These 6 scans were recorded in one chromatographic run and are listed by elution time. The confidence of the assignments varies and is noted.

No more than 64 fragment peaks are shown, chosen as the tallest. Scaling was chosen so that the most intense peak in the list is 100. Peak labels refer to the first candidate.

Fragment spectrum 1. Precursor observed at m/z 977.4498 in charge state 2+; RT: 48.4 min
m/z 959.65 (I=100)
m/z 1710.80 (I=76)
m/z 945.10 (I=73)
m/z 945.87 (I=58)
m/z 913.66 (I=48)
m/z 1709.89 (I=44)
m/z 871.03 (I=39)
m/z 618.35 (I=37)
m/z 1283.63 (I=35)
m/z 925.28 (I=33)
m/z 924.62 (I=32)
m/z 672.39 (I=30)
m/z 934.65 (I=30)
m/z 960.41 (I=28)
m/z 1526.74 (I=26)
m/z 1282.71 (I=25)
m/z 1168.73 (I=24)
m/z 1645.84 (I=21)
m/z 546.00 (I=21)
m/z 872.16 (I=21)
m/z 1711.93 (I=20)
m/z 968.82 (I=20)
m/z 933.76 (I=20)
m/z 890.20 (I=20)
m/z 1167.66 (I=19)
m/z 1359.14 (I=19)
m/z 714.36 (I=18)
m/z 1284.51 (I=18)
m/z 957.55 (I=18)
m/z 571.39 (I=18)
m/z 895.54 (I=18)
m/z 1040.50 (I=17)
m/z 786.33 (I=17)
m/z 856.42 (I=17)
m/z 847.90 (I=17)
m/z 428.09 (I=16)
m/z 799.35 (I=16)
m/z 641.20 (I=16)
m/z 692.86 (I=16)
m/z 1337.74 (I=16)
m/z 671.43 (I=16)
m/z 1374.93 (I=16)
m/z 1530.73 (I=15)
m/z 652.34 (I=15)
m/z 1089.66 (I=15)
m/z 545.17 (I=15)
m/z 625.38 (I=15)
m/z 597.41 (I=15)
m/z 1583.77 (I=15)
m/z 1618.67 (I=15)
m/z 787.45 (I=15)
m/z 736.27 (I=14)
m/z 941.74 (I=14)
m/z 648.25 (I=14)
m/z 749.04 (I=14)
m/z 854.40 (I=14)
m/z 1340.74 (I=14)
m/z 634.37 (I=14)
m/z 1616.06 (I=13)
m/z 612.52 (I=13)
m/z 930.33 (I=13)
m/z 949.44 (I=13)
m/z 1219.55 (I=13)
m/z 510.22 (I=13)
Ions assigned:
y10	1167.66
y11 +D	1282.71
y13 +WD	1583.77
b5	671.43
b14	1709.89
y14 2+ or b7-NH3	856.42
Proposed sequence: KLQWDDSM[Oxidation]C[Carbamidomethyl]EVMGIPK at M+1 (40%) or KLQWDDSMC[Carbamidomethyl]EVM[Oxidation]GIPK at M+1 (15%)

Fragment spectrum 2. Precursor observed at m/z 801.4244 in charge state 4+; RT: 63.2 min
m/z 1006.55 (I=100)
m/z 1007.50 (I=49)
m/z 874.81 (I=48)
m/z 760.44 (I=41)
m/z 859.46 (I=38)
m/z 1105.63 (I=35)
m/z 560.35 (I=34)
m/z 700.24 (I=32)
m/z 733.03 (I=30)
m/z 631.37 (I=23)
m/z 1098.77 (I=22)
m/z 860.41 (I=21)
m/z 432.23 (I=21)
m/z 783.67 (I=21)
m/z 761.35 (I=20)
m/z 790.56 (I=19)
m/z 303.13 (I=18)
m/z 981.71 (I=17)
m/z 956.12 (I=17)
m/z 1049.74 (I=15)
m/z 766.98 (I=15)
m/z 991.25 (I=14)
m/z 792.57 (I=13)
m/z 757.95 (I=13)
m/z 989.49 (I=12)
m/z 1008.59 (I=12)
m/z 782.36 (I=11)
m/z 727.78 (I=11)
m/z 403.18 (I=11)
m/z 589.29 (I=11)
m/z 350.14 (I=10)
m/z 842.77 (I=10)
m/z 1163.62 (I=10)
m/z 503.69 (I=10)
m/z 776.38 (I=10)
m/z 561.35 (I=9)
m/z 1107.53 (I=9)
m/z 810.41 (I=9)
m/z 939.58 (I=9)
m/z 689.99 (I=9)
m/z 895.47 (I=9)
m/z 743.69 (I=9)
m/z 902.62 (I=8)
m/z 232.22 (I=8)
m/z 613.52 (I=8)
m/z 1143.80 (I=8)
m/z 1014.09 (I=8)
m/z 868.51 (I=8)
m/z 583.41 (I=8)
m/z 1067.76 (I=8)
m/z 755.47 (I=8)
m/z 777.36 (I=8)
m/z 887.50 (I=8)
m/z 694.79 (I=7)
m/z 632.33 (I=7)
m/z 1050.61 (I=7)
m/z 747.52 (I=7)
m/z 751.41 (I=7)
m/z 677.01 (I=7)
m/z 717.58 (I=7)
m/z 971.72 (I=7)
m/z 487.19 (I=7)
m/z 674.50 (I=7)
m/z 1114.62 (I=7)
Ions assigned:
y2 +GR	232.22
y3 +A	303.13
y4 +E	432.23
y5 +Q	560.35
y6 +A	631.37
y7 +E	760.44
y8 +V	859.46
y9 +F	1006.55
y10 +V	1105.63
b14 2+	717.58
b15 2+ +V	766.98
b16 2+ +S	810.41
b18 2+ +GA	874.81
b18 3+	583.41
b19 2+ +Y	956.12
b22 2+ +N[Deamidated]AV	1098.77
b22 3+	733.03
b15-H2O 2+	757.95
y9-NH3 or y29 3+	989.49
y5 isotope	561.35
y6 isotope	632.33
y7 isotope	761.35
y8 isotope	860.41
y9 isotope	1007.50
Proposed sequence: VHPALLPLSHPLASVSGAYN[Deamidated]AVFVEAQEAGR at M+1 (85%)
Modifications: deamidation on N20

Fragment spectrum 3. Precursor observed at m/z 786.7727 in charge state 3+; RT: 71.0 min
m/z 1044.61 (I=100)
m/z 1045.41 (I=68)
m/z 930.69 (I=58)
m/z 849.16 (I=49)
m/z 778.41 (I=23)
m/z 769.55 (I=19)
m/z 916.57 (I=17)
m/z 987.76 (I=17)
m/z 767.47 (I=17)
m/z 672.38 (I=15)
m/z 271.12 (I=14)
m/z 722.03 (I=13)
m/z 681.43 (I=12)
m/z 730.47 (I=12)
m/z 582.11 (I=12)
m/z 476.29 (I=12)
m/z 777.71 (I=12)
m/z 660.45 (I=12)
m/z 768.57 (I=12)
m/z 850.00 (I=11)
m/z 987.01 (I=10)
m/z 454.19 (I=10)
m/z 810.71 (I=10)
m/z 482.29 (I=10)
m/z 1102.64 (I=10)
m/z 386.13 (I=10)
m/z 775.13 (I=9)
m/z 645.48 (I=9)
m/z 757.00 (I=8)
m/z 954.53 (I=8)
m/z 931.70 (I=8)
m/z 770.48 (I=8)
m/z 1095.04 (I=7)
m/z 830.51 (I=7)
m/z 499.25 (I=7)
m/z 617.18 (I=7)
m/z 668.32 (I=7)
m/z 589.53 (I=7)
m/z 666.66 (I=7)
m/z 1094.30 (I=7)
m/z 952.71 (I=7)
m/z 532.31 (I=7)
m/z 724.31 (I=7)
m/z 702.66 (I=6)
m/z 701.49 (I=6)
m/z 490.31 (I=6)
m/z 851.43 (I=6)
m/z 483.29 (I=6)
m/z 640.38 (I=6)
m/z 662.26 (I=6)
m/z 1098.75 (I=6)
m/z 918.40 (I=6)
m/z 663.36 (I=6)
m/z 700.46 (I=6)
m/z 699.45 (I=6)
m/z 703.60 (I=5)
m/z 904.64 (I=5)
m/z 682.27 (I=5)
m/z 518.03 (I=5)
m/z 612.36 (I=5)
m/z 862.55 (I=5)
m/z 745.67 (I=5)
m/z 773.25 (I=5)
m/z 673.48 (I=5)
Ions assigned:
y5	640.38
y9 2+	518.03
y11 2+ +AG	582.11
y14 2+ +AAV	702.66
b3 +NGV	271.12
b4 +D	386.13
b5 +L	499.25
b8 +YYE	954.53
b5-NH3 or y8 2+	482.29
b19 2+ or y18 2+	987.01
Proposed sequence: NGVDLYYEAAVAGAIPIVRPLR at M+1 (85%)
Modifications: none

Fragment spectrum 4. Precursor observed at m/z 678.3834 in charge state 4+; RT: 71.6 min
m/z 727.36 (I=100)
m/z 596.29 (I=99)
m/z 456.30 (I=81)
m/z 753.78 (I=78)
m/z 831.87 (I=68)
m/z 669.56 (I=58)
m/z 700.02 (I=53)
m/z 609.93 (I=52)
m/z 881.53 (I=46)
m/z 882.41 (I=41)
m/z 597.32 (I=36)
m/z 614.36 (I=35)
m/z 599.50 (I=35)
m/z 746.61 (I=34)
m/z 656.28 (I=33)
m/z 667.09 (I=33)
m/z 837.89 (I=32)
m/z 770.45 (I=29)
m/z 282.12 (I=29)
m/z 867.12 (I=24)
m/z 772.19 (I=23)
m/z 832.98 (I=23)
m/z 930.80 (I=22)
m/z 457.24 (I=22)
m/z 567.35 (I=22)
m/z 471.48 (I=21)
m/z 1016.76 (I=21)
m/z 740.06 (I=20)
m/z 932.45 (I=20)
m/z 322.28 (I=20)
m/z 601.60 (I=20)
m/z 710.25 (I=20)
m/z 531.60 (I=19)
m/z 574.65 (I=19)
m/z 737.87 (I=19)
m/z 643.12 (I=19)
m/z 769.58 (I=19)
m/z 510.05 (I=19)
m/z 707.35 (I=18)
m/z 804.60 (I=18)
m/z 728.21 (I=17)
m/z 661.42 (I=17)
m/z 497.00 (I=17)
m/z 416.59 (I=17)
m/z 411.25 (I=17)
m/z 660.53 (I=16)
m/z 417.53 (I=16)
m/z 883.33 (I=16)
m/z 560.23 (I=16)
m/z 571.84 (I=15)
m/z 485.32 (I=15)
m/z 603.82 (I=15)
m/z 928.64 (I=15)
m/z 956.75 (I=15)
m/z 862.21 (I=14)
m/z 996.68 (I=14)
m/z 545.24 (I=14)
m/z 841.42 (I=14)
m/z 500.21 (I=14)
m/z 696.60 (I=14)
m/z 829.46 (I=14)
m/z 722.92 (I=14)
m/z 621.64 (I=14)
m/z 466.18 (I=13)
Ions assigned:
y4	456.30
y7 +TLV	769.58
y14 2+	710.25
y15 2+ +S	753.78
y17 2+ +GV	831.87
y19 2+ +VV	930.80
b6	614.36
b15 2+	746.61
b3-NH3	282.12
b4-NH3	411.25
b6-H2O	596.29
b9-NH3	932.45
y12 2+ or b19 3+	609.93
y4 isotope	457.24
b6-H2O isotope	597.32
Proposed sequence: QAVEADVHVVGVSSLAAGHLTLVPALR at M+1 (75%) or Q[Deamidated]AVEADVHVVGVSSLAAGHLTLVPALR (5%)

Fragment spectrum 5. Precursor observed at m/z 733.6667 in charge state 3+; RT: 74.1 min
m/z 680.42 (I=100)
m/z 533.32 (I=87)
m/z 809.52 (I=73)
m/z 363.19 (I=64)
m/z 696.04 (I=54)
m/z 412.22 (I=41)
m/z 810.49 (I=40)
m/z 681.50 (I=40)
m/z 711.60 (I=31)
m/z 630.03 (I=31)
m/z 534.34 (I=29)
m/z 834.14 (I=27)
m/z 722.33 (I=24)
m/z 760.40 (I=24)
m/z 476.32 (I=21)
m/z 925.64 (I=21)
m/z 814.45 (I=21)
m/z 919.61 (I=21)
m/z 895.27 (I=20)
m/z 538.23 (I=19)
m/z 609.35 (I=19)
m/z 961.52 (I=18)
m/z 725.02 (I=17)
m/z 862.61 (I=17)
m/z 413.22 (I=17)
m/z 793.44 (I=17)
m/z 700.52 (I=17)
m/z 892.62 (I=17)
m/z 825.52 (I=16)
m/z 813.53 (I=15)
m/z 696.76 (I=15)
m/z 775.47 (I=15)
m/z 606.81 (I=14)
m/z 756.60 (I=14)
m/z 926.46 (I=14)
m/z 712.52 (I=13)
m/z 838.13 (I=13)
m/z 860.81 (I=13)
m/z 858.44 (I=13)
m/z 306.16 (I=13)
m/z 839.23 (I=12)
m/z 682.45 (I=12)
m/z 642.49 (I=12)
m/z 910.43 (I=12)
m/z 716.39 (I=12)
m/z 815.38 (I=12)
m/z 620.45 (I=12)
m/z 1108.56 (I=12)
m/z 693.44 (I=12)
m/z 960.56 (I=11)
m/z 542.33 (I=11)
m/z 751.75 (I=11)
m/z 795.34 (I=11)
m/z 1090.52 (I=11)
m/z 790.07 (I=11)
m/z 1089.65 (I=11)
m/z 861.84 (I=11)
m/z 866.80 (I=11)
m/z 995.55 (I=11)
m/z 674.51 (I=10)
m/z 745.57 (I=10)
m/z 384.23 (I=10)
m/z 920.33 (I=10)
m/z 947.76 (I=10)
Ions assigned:
y2 +MR	306.16
y3 +G	363.19
y4 +L	476.32
y5 +G	533.32
y6 +F	680.42
y7 +E	809.52
y9 +N[Deamidated]A	995.55
y11 2+ +ED	620.45
b4	412.22
b9	960.56
b13 2+	696.04
b14 2+ +E	760.40
b15 2+ +F	834.14
b16 2+ +G	862.61
a4	384.23
y5 isotope	534.34
y6 isotope	681.50
y7 isotope	810.49
Proposed sequence: GPAWSNSLFEDN[Deamidated]AEFGLGMR (90%)
Modifications: deamidation on N12

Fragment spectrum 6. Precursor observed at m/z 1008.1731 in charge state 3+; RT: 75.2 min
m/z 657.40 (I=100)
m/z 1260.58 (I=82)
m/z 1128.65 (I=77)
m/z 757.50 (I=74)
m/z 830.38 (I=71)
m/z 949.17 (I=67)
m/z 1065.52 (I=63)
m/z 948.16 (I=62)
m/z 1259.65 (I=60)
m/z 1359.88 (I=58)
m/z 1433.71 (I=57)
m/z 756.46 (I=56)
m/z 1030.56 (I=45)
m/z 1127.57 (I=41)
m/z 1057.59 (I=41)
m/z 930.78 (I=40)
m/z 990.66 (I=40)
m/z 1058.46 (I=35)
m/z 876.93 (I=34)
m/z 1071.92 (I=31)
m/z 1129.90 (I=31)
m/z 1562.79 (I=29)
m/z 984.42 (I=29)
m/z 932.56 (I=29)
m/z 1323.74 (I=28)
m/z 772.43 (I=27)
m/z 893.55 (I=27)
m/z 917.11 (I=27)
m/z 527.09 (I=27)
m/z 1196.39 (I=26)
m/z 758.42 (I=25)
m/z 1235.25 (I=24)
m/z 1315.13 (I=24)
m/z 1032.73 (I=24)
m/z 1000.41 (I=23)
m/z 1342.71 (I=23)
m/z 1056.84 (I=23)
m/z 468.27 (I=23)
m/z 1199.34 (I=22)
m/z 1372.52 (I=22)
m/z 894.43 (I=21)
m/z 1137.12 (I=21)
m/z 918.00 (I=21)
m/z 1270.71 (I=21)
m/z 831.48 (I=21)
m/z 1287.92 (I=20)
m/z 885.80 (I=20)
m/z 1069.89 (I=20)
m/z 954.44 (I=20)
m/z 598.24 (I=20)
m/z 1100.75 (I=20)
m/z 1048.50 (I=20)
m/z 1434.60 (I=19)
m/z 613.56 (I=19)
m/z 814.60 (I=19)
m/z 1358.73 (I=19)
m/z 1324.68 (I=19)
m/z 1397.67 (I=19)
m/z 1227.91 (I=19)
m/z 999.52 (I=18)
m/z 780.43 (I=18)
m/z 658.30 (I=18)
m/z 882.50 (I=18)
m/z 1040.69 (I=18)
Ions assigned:
y7	830.38
y9 +TV	1030.56
y18 2+	948.16
y20 2+ +YA	1065.52
b8	780.43
b9 +I	893.55
b11 +YA	1127.57
b13 +PV	1323.74
b26-H2O 2+	1315.13
y7 isotope	831.48
b13 isotope	1324.68
Proposed sequence: FFAGATNAIYAPVGGDENPVTVLQDVEAR at M+1 (60%) or FFAGATNAIYAPVGGDEN[Deamidated]PVTVLQDVEAR (25%)

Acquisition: Organism(s): Cutibacterium granulosum DSM 20700. Digestion was done with trypsin. Setup: Orbitrap Fusion Lumos, CID. MS2 resolution: low (0.5 m/z tolerance).